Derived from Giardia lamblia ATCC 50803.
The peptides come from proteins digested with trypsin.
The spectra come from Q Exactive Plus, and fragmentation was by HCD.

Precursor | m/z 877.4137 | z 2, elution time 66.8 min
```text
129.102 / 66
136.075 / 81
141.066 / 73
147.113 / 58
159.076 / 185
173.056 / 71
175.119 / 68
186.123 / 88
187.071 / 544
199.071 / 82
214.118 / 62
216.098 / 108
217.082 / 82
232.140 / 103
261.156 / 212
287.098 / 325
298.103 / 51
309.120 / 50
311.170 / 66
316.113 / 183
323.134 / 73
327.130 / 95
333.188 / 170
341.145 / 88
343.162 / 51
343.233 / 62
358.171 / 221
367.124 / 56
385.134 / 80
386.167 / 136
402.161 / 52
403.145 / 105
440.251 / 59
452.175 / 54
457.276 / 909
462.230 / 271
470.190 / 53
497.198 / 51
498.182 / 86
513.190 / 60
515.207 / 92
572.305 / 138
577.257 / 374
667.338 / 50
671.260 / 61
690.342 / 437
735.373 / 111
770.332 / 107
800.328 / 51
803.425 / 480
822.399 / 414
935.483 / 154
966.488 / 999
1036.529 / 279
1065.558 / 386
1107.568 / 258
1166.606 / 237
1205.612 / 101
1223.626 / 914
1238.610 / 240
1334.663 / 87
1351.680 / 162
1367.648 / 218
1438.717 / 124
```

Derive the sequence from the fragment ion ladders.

Precursor record: m/z 877.4137 | charge 2+ | neutral mass 1752.813 Da.

y series, read from the C-terminus, starting from water plus a proton (19.018):
y1 175.119: +156.101 = R
y2 232.140: +57.021 = G
y3 333.188: +101.048 = T
y4 462.230: +129.042 = E
y5 577.257: +115.027 = D
y6 690.342: +113.085 = L/I
y7 803.425: +113.083 = L/I
y8 966.488: +163.063 = Y
y9 1065.558: +99.070 = V
y10 1166.606: +101.048 = T
y11 1223.626: +57.020 = G
y12 1351.680: +128.054 = Q
y13 1438.717: +87.037 = S
Step from the last y ion to MH+: 315.10 = a gap that may be E + W (this step gives no order)

b ladder (N-terminus first), start = proton (1.007):
b ion 187.071: +186.064 = a gap that may be W, or A + D, or E + G (this step gives no order)
b ion 316.113: +129.042 = E
b ion 403.145: +87.032 = S

The steps fix [gap 186.064]ESQGTVYLLDETGR, where a mass stands for residues that they leave open. Mass does not tell L from I, so L stands for either.

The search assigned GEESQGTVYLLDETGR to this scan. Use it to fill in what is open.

The gap of 186.064 is GE, calculated 186.064.
Total: 1752.817 Da calculated, 1752.813 Da from the precursor.

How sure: 0.99
Peak labels: 136.075 [imm(Y)]; 159.076 [a2]; 175.119 [y1]; 187.071 [b2]; 199.071 [int ES-H2O]; 216.098 [int SQ]; 217.082 [int ES]; 232.140 [y2]; 298.103 [b3-H2O]; 316.113 [b3]; 333.188 [y3]; 385.134 [b4-H2O]; 402.161 [int ESQG]; 403.145 [b4]; 462.230 [y4]; 513.190 [b5-H2O]; 577.257 [y5]; 667.338 [y12-H2O^2]; 671.260 [b7-H2O]; 690.342 [y6]; 770.332 [b8-H2O]; 803.425 [y7]; 966.488 [y8]; 1065.558 [y9]; 1166.606 [y10]; 1205.612 [y11-H2O]; 1223.626 [y11]; 1334.663 [y12-NH3]; 1351.680 [y12]; 1438.717 [y13]